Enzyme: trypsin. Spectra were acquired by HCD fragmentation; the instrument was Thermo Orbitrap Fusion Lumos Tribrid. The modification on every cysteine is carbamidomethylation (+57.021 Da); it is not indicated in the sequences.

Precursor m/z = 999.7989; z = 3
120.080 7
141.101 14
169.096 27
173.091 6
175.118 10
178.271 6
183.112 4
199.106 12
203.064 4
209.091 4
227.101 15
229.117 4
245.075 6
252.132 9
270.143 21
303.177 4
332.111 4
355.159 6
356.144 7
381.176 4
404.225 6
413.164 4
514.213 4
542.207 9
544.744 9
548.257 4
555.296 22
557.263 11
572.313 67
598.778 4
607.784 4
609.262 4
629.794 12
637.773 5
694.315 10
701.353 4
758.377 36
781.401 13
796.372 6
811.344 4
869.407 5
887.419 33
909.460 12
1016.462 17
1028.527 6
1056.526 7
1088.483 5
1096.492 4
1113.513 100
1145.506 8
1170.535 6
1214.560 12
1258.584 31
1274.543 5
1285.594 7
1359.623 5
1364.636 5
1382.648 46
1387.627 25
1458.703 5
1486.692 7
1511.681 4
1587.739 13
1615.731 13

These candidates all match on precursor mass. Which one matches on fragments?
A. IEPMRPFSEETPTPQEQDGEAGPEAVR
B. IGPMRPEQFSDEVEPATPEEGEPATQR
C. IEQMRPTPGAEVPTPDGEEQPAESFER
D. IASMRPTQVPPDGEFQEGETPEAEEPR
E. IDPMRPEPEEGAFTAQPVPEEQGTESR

B (IGPMRPEQFSDEVEPATPEEGEPATQR).

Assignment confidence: very strong
Fragment ions: imm. F (120.080), internal PA-CO (141.101), internal PA (169.096), internal AT (173.091), y(1) (175.118), internal TP (199.106), internal SD (203.064), internal PE-H2O (209.091), internal PE (227.101), internal EV (229.117), internal DE (245.075), internal PAT-H2O (252.132), internal PAT (270.143), y(2) (303.177), internal PEQ (355.159), internal PEE (356.144), y(3) (404.225), internal PEEG (413.164), internal PEEGE (542.207), y(10)-H2O^2 (548.257), y(10)^2 (557.263), y(5) (572.313), y(11)-H2O^2 (598.778), y(11)^2 (607.784), b(11)^2 (629.794), b(12)^2 (694.315), y(6) (701.353), y(7) (758.377), b(7) (781.401), y(8)-H2O (869.407), y(8) (887.419), b(8) (909.460), y(9) (1016.462), a(9) (1028.527), b(9) (1056.526), y(10)-NH3 (1096.492), y(10) (1113.513), y(11) (1214.560), b(11) (1258.584), y(12) (1285.594), a(12) (1359.623), y(13)-H2O (1364.636), y(13) (1382.648), b(12) (1387.627), a(13) (1458.703), b(13) (1486.692), y(14) (1511.681), a(14) (1587.739), b(14) (1615.731)